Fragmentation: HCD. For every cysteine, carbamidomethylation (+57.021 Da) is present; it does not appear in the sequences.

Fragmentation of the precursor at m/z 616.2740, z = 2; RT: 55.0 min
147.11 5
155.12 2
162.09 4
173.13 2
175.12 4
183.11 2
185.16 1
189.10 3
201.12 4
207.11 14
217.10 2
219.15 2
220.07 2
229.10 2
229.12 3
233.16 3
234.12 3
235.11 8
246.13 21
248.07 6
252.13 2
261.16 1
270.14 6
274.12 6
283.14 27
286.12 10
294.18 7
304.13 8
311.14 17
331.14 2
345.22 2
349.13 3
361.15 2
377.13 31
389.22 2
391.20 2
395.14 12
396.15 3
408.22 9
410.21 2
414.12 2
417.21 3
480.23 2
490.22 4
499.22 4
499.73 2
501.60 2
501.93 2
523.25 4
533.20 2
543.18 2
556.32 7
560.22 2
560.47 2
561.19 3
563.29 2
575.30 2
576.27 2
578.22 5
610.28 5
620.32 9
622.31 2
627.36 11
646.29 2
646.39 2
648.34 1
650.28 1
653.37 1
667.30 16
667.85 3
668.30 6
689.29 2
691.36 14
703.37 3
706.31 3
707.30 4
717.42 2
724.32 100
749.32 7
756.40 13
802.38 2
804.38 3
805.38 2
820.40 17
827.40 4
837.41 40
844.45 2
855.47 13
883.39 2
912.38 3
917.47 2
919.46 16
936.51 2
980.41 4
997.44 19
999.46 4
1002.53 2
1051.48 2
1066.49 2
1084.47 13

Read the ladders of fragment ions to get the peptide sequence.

The precursor's neutral mass is 1230.533 Da, given m/z 616.2740 and charge 2+.

y ions: C-terminus first, starting mass water plus a proton (19.018):
y1 147.11: +128.09 = K
y2 294.18: +147.07 = F
y3 408.22: +114.04 = N
y4 523.25: +115.03 = D
y5 610.28: +87.03 = S
y6 667.30: +57.02 = G
y7 724.32: +57.02 = G
y8 837.41: +113.09 = L/I
y9 997.44: +160.03 = C(+57.02)
y10 1084.47: +87.03 = S
MH+ exceeds the last y ion by 147.07, corresponding to F

b series, read from the N-terminus, starting from a proton (1.007):
b2 235.11: +234.10 = possibly A + Y, or F + S, or H + P (order not shown)
b3 395.14: +160.03 = C(+57.02)

Spectrum assigned to FSCLGGSDNFK (calc. 1230.534 Da). The masses do not tell L from I, so that choice is not read from the ladders.

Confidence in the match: firm
Fragment matches: 147.11 (y1); 207.11 (a2); 217.10 (b2-H2O); 220.07 (SC-CO internal); 235.11 (b2); 246.13 (CL-CO internal); 248.07 (SC internal); 274.12 (CL internal); 294.18 (y2); 331.14 (CLG internal); 361.15 (SCL internal); 377.13 (b3-H2O); 391.20 (y3-NH3); 395.14 (b3); 408.22 (y3); 499.22 (y9²⁺); 523.25 (y4); 610.28 (y5); 650.28 (y6-NH3); 667.30 (y6); 706.31 (y7-H2O); 707.30 (y7-NH3); 724.32 (y7); 837.41 (y8); 980.41 (y9-NH3); 997.44 (y9); 1084.47 (y10)